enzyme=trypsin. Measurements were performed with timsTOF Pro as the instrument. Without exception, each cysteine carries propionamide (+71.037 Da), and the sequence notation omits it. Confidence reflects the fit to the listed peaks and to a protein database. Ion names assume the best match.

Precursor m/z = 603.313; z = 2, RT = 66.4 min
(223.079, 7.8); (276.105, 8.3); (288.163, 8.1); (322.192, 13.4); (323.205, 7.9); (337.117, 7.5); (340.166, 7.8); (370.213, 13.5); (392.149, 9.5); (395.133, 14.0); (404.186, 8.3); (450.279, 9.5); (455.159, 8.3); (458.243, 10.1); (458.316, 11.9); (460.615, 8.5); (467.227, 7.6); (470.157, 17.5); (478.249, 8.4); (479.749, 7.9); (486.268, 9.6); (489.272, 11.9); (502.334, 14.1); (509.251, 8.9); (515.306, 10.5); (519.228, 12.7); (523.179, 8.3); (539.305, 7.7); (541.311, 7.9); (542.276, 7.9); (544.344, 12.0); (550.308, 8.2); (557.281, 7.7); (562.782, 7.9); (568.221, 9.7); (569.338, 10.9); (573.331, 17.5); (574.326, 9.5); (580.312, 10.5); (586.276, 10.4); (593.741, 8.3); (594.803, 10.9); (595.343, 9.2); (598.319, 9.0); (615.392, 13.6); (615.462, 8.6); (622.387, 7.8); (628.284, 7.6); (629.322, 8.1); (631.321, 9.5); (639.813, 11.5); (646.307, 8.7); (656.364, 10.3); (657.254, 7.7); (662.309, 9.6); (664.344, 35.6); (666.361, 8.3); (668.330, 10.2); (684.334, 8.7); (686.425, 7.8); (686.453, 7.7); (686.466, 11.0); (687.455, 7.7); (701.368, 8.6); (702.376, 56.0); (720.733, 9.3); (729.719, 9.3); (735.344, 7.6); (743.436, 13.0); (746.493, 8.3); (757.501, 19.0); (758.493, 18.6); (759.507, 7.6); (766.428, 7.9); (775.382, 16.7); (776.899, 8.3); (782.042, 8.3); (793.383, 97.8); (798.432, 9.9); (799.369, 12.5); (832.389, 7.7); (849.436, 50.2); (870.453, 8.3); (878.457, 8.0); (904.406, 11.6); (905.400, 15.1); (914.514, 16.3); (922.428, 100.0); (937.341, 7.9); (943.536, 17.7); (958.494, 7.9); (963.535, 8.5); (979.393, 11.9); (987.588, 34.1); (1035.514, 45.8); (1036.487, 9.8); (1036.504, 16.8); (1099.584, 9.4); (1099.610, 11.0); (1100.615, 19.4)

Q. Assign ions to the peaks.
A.
| m/z | ion |
|---|---|
| 322.192 | y2 |
| 509.251 | y8-H2O^2+ |
| 542.276 | b5 |
| 550.308 | y4 |
| 594.803 | prec-NH3^2+ |
| 664.344 | y5 |
| 775.382 | y6-H2O |
| 793.383 | y6 |
| 904.406 | y7-H2O |
| 905.400 | y7-NH3 |
| 922.428 | y7 |
| 1035.514 | y8 |

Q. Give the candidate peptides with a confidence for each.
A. GLLEENDIFR (almost certain)

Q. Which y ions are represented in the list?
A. y2, y4, y5, y6, y7 and y8.

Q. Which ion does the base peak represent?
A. That's y7 at m/z 922.428, in other words the last 7 residues (EENDIFR), charge 1+.

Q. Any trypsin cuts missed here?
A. There are none.